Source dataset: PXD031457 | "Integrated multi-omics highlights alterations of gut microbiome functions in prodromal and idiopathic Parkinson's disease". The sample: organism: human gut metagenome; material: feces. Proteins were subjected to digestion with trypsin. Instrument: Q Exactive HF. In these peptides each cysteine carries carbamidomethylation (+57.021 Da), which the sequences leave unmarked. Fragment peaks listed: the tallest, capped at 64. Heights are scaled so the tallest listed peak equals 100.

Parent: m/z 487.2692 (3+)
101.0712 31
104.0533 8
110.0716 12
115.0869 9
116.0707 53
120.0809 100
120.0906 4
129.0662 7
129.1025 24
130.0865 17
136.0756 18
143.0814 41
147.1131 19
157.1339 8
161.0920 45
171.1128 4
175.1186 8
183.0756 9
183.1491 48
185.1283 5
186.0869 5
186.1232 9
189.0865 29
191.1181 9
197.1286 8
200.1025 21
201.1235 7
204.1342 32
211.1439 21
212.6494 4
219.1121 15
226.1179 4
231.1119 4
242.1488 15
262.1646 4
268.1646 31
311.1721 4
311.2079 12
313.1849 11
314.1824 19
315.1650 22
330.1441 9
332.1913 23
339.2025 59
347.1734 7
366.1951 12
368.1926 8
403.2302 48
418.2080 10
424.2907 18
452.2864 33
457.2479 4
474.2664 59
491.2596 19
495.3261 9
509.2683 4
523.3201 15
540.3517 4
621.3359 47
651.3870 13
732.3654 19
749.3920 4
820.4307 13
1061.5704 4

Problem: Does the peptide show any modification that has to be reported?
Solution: Modifications to report: none.

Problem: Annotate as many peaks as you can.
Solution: 101.0712: immonium Q, 115.0869: internal-AA-CO, 120.0809: immonium F, 129.0662: internal-GA, 129.1025: y1-H2O, 130.0865: y1-NH3, 143.0814: internal-AA, 147.1131: y1, 157.1339: internal-AI-CO, 161.0920: a2, 171.1128: internal-LG, 183.1491: internal-PL-CO, 185.1283: internal-AI, 186.0869: internal-QG, 186.1232: y2-H2O, 189.0865: b2, 191.1181: internal-FA-CO, 200.1025: internal-AQ, 204.1342: y2, 211.1439: internal-PL, 219.1121: internal-FA, 242.1488: internal-LGA, 268.1646: internal-PLG, 311.1721: y6 2+, 313.1849: internal-IAQ, 314.1824: y3-H2O, 315.1650: y3-NH3, 332.1913: y3, 339.2025: internal-PLGA, 347.1734: internal-AQF, 403.2302: y4, 418.2080: internal-AQFA, 452.2864: internal-PLGAI, 474.2664: y5, 509.2683: b6-H2O, 523.3201: internal-PLGAIA, 621.3359: y6, 732.3654: y7-NH3, 749.3920: y7, 820.4307: y8, 1061.5704: y11

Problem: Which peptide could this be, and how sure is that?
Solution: STPLGAIAQFAAQGK
Assignment confidence: confident, 99%
Alternatives: none

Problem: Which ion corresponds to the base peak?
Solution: Ion immonium F is the peak at m/z 120.0809: the immonium ion of phenylalanine.

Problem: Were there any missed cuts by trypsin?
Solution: There are none.

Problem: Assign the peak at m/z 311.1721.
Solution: The ion at m/z 311.1721 is y6 2+, corresponding to the last 6 residues (FAAQGK), charge 2+.